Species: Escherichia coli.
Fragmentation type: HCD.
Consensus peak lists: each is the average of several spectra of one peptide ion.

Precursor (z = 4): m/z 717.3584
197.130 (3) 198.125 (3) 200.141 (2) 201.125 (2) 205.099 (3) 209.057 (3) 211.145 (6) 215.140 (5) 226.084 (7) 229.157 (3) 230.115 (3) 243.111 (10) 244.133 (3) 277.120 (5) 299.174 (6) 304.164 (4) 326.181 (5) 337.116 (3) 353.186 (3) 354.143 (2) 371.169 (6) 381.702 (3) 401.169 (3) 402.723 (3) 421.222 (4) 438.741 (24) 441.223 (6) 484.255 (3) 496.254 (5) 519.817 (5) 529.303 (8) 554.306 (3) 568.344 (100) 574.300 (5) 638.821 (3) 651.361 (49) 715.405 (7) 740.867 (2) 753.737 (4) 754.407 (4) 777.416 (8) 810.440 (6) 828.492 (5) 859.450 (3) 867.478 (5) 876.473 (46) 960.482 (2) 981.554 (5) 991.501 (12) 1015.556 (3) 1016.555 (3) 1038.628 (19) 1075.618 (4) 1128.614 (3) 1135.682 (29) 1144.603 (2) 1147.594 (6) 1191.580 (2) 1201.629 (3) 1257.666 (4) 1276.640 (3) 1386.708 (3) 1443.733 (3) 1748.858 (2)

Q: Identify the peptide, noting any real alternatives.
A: NQQLIRLDFEEGFEGVDPQPLHER - secure, 99%

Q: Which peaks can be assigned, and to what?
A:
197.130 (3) [?] 198.125 (3) [?] 200.141 (2) [?] 201.125 (2) [?] 205.099 (3) [int. GF] 209.057 (3) [?] 211.145 (6) [int. PL] 215.140 (5) [?] 226.084 (7) [b2-NH3+] 229.157 (3) [?] 230.115 (3) [?] 243.111 (10) [b2+] 244.133 (3) [?] 277.120 (5) [int. FE] 299.174 (6) [?] 304.164 (4) [y2+] 326.181 (5) [y5++] 337.116 (3) [?] 353.186 (3) [?] 354.143 (2) [b3-NH3+] 371.169 (6) [b3+] 381.702 (3) [y6-NH3++] 401.169 (3) [int. EGVD] 402.723 (3) [?] 421.222 (4) [?] 438.741 (24) [y7++] 441.223 (6) [y3+] 484.255 (3) [b4+] 496.254 (5) [y8++] 519.817 (5) [?] 529.303 (8) [?] 554.306 (3) [y4+] 568.344 (100) [?] 574.300 (5) [y10++] 638.821 (3) [y11++] 651.361 (49) [y5+] 715.405 (7) [?] 740.867 (2) [y13++] 753.737 (4) [?] 754.407 (4) [?] 777.416 (8) [?] 810.440 (6) [?] 828.492 (5) [?] 859.450 (3) [y7-NH3+] 867.478 (5) [?] 876.473 (46) [y7+] 960.482 (2) [?] 981.554 (5) [b8+] 991.501 (12) [y8+] 1015.556 (3) [?] 1016.555 (3) [?] 1038.628 (19) [?] 1075.618 (4) [?] 1128.614 (3) [b9+] 1135.682 (29) [?] 1144.603 (2) [?] 1147.594 (6) [y10+] 1191.580 (2) [?] 1201.629 (3) [?] 1257.666 (4) [b10+] 1276.640 (3) [y11+] 1386.708 (3) [b11+] 1443.733 (3) [b12+] 1748.858 (2) [?]

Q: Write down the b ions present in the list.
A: b2, b3, b4, b8, b9, b10, b11 and b12.

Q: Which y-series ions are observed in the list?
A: y2, y3, y4, y5, y7, y8, y10, y11 and y13.

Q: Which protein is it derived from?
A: Bifunctional protein HldE (hldE, P76658), residues 113 to 136.

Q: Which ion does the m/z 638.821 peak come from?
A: For m/z 638.821, the assignment is y11++: the last 11 residues (EGVDPQPLHER), charge 2+.